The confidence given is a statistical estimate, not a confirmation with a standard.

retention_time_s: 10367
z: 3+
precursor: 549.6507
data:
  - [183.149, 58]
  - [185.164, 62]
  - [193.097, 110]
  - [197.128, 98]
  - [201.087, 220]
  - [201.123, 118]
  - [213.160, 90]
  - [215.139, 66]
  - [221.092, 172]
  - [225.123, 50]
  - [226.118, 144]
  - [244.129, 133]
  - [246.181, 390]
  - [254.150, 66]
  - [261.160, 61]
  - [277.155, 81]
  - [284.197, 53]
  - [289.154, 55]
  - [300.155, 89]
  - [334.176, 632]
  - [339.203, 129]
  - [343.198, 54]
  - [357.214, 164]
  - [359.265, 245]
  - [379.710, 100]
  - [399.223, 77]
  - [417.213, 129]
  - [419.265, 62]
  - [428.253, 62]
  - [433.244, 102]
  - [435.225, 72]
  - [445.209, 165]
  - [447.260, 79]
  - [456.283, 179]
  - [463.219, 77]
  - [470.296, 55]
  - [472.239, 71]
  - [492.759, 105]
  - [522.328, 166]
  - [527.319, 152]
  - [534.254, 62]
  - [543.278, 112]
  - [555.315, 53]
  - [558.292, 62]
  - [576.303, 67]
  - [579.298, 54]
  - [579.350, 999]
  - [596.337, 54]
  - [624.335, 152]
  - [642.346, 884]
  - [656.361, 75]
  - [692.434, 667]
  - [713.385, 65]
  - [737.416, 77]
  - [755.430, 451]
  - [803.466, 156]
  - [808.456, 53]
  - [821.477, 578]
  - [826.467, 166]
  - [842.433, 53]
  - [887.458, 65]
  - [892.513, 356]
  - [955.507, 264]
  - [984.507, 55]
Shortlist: {"DKIVADLAELGYLVK": "99%"}
PTMs: none | Intensity explained: 79% | Protein's organism: Chlorobaculum tepidum | Stretches of unproven order: D1-K2, V14-K15
Annotation: 246.181 (y2), 359.265 (y3), 522.328 (y4), 579.350 (y5), 692.434 (y6), 821.477 (y7), 892.513 (y8), 596.337 (y11^2), 244.129 (b2), 357.214 (b3), 456.283 (b4), 527.319 (b5), 642.346 (b6), 755.430 (b7), 826.467 (b8), 955.507 (b9), 803.466 (y7-H2O), 226.118 (b2-H2O), 339.203 (b3-H2O), 624.335 (b6-H2O), 737.416 (b7-H2O), 808.456 (b8-H2O), 185.164 (IV-CO internal), 193.097 (GY-CO internal), 201.087 (AE internal), 213.160 (IV internal), 221.092 (GY internal), 277.155 (YL internal), 284.197 (IVA internal), 300.155 (ADL internal), 334.176 (LGY internal), 399.223 (IVAD internal), 433.244 (GYLV internal), 447.260 (LGYL internal), 463.219 (ELGY internal)

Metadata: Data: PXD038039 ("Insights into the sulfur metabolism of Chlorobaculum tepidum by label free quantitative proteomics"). The material is from Chlorobaculum tepidum TLS. Sample conditions: material: whole cell lysate; time: 40 hours post incubation. The protein sample was treated with trypsin for digestion. The data were collected using HCD fragmentation.